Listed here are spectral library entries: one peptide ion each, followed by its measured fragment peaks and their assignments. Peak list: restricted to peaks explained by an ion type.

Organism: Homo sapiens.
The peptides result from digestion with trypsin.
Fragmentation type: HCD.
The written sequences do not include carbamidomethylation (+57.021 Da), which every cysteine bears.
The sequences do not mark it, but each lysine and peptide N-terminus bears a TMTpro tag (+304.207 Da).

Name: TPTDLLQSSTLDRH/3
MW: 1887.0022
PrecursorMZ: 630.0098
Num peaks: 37
110.07 18 H immonium
112.09 2 R-NH3 immonium
156.08 8 y1
198.09 2 int QS-H2O
201.12 3 int DL-CO
216.10 2 int QS
229.12 1 int DL
242.15 3 int LQ
295.15 2 y2-NH3
296.12 7 int PTD-H2O
305.22 8 cleaved tag
312.18 12 y2
314.13 5 int PTD
321.17 2 y5^2
378.27 2 a1
406.26 36 b1
410.18 1 y3-NH3
427.20 4 y3
463.23 3 y8-H2O^2
463.72 3 y8-NH3^2
540.29 5 y4
586.36 4 b3-H2O
604.36 4 b3
641.34 7 y5
701.38 2 b4-H2O
719.39 100 b4
728.37 12 y6
797.39 2 y7-H2O
798.38 2 y7-NH3
804.48 3 a5
815.40 28 y7
832.47 40 b5
925.45 4 y8-H2O
926.43 10 y8-NH3
943.46 21 y8
945.56 7 b6
1056.54 6 y9
Assignment confidence: confident, 99%

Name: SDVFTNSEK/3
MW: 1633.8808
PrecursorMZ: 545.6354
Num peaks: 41
120.08 100 F immonium
174.09 2 int NS-CO
184.07 2 int NS-H2O
189.09 4 int SE-CO
198.09 2 int TN-H2O
199.07 4 int SE-H2O
202.08 3 int NS
216.10 6 int TN
217.08 2 int SE
221.13 3 int FT-CO
231.11 5 int FT-H2O
249.12 3 int FT
281.68 3 y2-H2O^2
285.12 3 int TNS-H2O
303.13 2 int TNS
305.22 7 cleaved tag
382.22 1 y4-H2O^2
382.71 2 y4-NH3^2
392.25 3 b1
451.32 52 y1
489.26 2 b2-H2O
506.27 3 y6-H2O^2
507.27 84 b2
562.35 7 y2-H2O
578.35 12 a3
580.36 20 y2
606.34 85 b3
649.39 4 y3-H2O
667.40 20 y3
725.42 10 a4
753.41 33 b4
763.43 2 y4-H2O
764.41 6 y4-NH3
781.44 9 y4
826.46 1 a5
836.45 9 b5-H2O
854.46 5 b5
864.47 1 y5-H2O
865.46 3 y5-NH3
882.49 3 y5
968.50 2 b6
Assignment confidence: confident, 99%

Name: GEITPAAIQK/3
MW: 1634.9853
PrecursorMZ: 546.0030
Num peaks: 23
141.10 19 int PA-CO
169.10 37 int PA
226.16 5 y1^2
240.13 34 int PAA
242.15 4 int IQ
281.68 17 y2-NH3^2
305.21 16 cleaved tag
362.24 5 b1
451.32 81 y1
463.29 4 a2
491.28 50 b2
561.37 11 y2-H2O
562.35 29 y2-NH3
576.37 10 a3
579.38 62 y2
604.36 49 b3
677.41 5 a4
687.40 47 b4-H2O
692.46 18 y3
705.41 100 b4
763.50 10 y4
873.50 18 b6
944.53 24 b7
Assignment confidence: confident, 99%

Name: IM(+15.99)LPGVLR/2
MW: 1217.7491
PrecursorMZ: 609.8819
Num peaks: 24
112.09 1 R-NH3 immonium
158.09 3 y1-NH3
175.12 20 y1
271.18 5 y5^2
288.20 2 y2
305.22 5 cleaved tag
390.30 24 a1
418.30 10 b1
501.34 5 b2-CH4SO
524.32 10 y5-NH3
541.34 9 y5
565.34 5 b2
577.88 100 precursor-CH4SO^2
614.42 11 b3-CH4SO
637.40 2 y6-NH3
650.42 1 a3
654.43 6 y6
678.42 8 b3
737.47 11 y7-CH4SO
768.49 7 b5-CH4SO
801.46 2 y7
832.49 3 b5
867.56 6 b6-CH4SO
931.56 2 b6
Assignment confidence: confident, 99%

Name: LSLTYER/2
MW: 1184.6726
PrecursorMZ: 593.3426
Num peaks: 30
112.09 11 R-NH3 immonium
136.08 49 Y immonium
157.11 4 y1-H2O
158.09 14 y1-NH3
175.12 100 y1
284.16 5 int SLT-H2O
287.13 15 y2-NH3
302.17 7 int SLT
304.16 7 y2
305.22 8 cleaved tag
390.30 8 a1
394.16 4 int TYE
418.30 19 b1
450.20 11 y3-NH3
467.22 8 y3
487.32 4 b2-H2O
505.33 23 b2
551.24 7 y4-NH3
568.27 7 y4
584.34 3 precursor-H2O^2
590.42 4 a3
600.40 4 b3-H2O
618.41 27 b3
681.35 6 y5
691.47 3 a4
701.45 17 b4-H2O
719.46 33 b4
750.38 2 y6-H2O
751.36 3 y6-NH3
768.39 17 y6
Assignment confidence: confident, 99%